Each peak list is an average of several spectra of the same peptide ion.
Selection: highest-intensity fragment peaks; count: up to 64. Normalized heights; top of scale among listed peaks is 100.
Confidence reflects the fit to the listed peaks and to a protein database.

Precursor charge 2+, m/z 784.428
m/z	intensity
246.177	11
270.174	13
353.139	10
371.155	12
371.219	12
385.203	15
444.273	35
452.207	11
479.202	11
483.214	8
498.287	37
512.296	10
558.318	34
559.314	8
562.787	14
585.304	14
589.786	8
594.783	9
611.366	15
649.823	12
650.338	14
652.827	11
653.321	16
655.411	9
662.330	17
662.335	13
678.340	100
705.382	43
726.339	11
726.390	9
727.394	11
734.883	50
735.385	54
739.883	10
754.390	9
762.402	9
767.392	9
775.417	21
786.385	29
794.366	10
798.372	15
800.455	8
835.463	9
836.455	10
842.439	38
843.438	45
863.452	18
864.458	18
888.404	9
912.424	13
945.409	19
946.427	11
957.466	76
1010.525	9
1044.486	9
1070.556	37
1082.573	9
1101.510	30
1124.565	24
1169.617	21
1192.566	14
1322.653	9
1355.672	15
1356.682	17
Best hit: VIGEVLDHFNPTVK 99%
Modifications: none
Theoretical neutral mass: 1566.8406 Da
Matched intensity: 64%
Residues whose order the peaks leave open: P11-T12, V13-K14
Explained peaks: y2 = 246.177 | b3 = 270.174 | y4 = 444.273 | b5 = 498.287 | y5 = 558.318 | y5 isotope = 559.314 | b10++ = 562.787 | y10++ = 585.304 | b6 = 611.366 | y11++ = 649.823 | b12-H2O++ = 652.827 | b12-NH3++ = 653.321 | y12++ = 678.340 | y6 = 705.382 | b7 = 726.390 | y13++ = 734.883 | y13++ isotope = 735.385 | p-H2O++ = 775.417 | a8 = 835.463 | y7 = 842.439 | b8 = 863.452 | b8 isotope = 864.458 | y8 = 957.466 | b9 = 1010.525 | y9 = 1070.556 | b10 = 1124.565 | y10 = 1169.617 | b12 = 1322.653 | y12 = 1355.672 | y12 isotope = 1356.682

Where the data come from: The sample was obtained from Zea mays. Fragmentation was carried out by CID.